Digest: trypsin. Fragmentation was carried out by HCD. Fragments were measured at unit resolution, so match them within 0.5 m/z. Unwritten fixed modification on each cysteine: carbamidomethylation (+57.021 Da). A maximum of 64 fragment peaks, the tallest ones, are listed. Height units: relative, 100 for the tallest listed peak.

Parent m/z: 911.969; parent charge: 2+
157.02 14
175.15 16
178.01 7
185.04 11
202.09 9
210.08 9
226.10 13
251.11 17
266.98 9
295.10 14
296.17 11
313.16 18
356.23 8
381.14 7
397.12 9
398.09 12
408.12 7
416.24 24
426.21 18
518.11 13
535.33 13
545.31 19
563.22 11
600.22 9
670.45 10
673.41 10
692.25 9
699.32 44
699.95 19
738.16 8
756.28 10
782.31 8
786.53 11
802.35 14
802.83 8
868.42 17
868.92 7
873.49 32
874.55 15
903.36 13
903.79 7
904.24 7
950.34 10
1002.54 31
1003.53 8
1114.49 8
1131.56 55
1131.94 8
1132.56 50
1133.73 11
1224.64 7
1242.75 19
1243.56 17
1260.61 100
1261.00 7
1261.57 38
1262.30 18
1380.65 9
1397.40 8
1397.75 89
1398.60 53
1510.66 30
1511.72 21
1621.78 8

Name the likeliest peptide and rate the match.
SPQLHEEESLKEQLR (99%)

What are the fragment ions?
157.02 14 a2+ or y1-H2O+
175.15 16 y1+
178.01 7 ?
185.04 11 b2+
202.09 9 ?
210.08 9 ?
226.10 13 ?
251.11 17 ?
266.98 9 ?
295.10 14 b3-H2O+
296.17 11 ?
313.16 18 b3+
356.23 8 ?
381.14 7 ?
397.12 9 ?
398.09 12 ?
408.12 7 b4-H2O+
416.24 24 y3+
426.21 18 b4+
518.11 13 ?
535.33 13 a5+
545.31 19 y4+ or b5-H2O+
563.22 11 b5+
600.22 9 ?
670.45 10 ?
673.41 10 y5+
692.25 9 b6+
699.32 44 y11++
699.95 19 ?
738.16 8 ?
756.28 10 ?
782.31 8 ?
786.53 11 y6+
802.35 14 ?
802.83 8 ?
868.42 17 y14++
868.92 7 ?
873.49 32 y7+
874.55 15 y7+ M+1
903.36 13 ?
903.79 7 ?
904.24 7 ?
950.34 10 b8+
1002.54 31 y8+
1003.53 8 y8+ M+1
1114.49 8 y9-NH3+
1131.56 55 y9+
1131.94 8 ?
1132.56 50 ?
1133.73 11 ?
1224.64 7 ?
1242.75 19 ?
1243.56 17 ?
1260.61 100 y10+
1261.00 7 ?
1261.57 38 ?
1262.30 18 ?
1380.65 9 y11-NH3+
1397.40 8 ?
1397.75 89 y11+
1398.60 53 y11+ M+1
1510.66 30 y12+
1511.72 21 y12+ M+1
1621.78 8 y13-NH3+

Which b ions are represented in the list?
b2, b3, b4, b5, b6 and b8.

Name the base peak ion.
m/z: 1260.61 | Ion: y10+ | Description: the last 10 residues (EEESLKEQLR), charge 1+

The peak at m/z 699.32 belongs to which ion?
The m/z 699.32 peak is y11++, meaning the last 11 residues (HEEESLKEQLR), charge 2+.